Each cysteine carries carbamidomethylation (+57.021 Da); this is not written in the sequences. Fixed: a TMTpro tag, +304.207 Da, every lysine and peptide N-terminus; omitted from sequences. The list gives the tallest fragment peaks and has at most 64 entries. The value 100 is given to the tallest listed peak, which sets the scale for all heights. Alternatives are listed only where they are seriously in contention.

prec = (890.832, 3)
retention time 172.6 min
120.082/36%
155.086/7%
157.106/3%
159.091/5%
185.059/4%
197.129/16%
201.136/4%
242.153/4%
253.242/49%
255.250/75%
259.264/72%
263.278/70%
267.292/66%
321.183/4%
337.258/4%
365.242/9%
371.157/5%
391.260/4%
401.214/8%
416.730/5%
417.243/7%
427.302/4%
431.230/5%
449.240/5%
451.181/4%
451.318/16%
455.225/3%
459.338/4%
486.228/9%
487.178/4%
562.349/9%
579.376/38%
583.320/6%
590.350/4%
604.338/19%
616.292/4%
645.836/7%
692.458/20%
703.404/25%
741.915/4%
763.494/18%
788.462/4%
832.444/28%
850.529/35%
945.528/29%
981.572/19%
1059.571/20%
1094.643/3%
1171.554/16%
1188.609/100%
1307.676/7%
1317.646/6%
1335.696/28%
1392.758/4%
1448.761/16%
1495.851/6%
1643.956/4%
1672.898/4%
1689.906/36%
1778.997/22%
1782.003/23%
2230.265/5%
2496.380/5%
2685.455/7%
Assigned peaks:
| m/z | ion |
|---|---|
| 451.318 | y1 +K |
| 579.376 | y2 +Q |
| 692.458 | y3 +I |
| 763.494 | y4 +A |
| 850.529 | y5 +S |
| 981.572 | y6 +M |
| 1094.643 | y7 +L |
| 604.338 | b3 +NGQ |
| 703.404 | b4 +V |
| 832.444 | b5 +E |
| 945.528 | b6 +L |
| 1059.571 | b7 +N |
| 1188.609 | b8 +E |
| 1335.696 | b9 +F |
| 1448.761 | b10 +L |
| 1689.906 | b12 +QL |
| 562.349 | y2-NH3 |
| 1672.898 | b12-NH3 |
| 391.260 | a1 |
| 120.082 | immonium F |
Assignment: NGQVELNEFLQLMSAIQK
Confidence: 0.99
Mods: only the fixed ones | Molecular formula: C106[13C]14H198N26[15N]4O35S | Theoretical neutral mass: 2669.4708 Da | Intensity explained: 46% | Bond coverage: 15 of 17 | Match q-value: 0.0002 | Protein's organism: Cricetulus griseus | Neutral mass: 2669.474 Da

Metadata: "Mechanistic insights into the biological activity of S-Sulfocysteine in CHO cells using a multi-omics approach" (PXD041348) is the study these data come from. Organism of origin: Cricetulus griseus. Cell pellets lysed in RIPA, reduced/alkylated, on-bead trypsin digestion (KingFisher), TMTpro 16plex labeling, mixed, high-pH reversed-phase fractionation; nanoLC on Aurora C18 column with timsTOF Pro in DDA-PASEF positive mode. The protease used was trypsin. For these measurements the instrument was timsTOF Pro.